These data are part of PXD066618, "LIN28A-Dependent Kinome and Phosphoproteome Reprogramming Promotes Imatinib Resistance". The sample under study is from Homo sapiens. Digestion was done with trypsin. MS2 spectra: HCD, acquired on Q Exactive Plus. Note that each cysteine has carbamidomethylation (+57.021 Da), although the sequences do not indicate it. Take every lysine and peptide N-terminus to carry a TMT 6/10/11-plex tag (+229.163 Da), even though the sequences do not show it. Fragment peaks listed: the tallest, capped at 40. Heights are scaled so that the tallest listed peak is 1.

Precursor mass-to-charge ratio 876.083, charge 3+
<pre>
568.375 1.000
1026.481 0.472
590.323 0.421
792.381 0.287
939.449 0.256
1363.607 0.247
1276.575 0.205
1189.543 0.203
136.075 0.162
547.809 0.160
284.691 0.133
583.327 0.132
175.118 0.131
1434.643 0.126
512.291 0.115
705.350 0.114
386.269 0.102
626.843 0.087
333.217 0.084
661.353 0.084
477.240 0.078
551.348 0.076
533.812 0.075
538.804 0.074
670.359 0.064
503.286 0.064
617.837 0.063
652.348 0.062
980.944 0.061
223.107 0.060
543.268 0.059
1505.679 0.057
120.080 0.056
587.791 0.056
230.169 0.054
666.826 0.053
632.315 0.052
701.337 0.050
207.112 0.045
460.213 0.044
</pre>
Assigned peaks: y1+ = 175.118; y4+ = 477.240; y5+ = 590.323; y6+ = 705.350; y7+ = 792.381; y8+ = 939.449; y9+ = 1026.481; y10+ = 1189.543; y11+ = 1276.575; y12+ = 1363.607; y13+ = 1434.643; y14+ = 1505.679; y19++ = 980.944; b1+ = 386.269; b10++ = 632.315; y4-NH3+ = 460.213; b3-H3PO4+ = 568.375; b3-H3PO4++ = 284.691; b4-H3PO4++ = 333.217; b8-H3PO4++ = 512.291; b9-H3PO4++ = 547.809; b9-H2O++ = 587.791; b10-H3PO4++ = 583.327; b11-H3PO4++ = 626.843; b11-H2O++ = 666.826; b12-H3PO4++ = 670.359; imm. F = 120.080; imm. Y = 136.075; whole tag = 230.169
Leading candidate: RLS(ph)PPSSSAASSYSFSDLNSTR
Match probability: 99%
Runners-up: n/a
Mods: phosphorylation on S3
Bond coverage: 14 of 21
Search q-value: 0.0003
Source protein: Emerin (EMD, P50402)
Position in protein: 47-68
Taxon: Homo sapiens
Observed mass: 2625.227 Da